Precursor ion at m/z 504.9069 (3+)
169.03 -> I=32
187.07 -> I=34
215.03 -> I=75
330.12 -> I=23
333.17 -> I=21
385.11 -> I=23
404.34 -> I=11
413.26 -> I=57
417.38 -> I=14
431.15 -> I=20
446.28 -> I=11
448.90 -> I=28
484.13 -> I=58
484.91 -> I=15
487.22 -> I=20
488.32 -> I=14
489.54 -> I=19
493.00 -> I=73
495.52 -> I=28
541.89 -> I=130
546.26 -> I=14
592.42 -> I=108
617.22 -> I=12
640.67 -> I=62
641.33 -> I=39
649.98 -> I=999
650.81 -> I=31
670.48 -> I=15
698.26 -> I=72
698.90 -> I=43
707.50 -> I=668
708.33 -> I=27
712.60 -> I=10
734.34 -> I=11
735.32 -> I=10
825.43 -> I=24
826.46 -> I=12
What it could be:
1. VDDTDAAGGAGHLWK | confident
Calculated mass: 1511.7005 Da
Mass error: -1.1 ppm
Bonds covered: 7 of 14
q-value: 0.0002
Residues whose order the peaks leave open: D5-A6, G8-L13, W14-K15
Assigned peaks: 187.07 is a2; 215.03 is b2; 330.12 is b3; 333.17 is y2; 431.15 is b4; 448.90 is y9^2; 541.89 is y11^2; 592.42 is y12^2; 617.22 is b6; 649.98 is y13^2; 698.26 is y14-H2O^2; 707.50 is y14^2; 825.43 is y8; 826.46 is y8 iso1

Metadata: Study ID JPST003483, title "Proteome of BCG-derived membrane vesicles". Sample origin: Mycobacterium tuberculosis variant bovis BCG. The proteomes of membrane vesicles (extracellular vesicles) from Mycobacterium bovis BCG were compared between two culture conditions: static culture in Sauton's medium, used for vaccine production, and planktonic culture in Mueller-Hinton II broth. Two samples came from each condition. Recorded for this sample: strain: BCG; material: membrane vesicles; extract: SDS-PAGE in-gel tryptic digest. For digestion, trypsin was used. The measurements were made on LTQ Orbitrap Velos Pro. The fragment scans are low resolution (about ±0.5 m/z).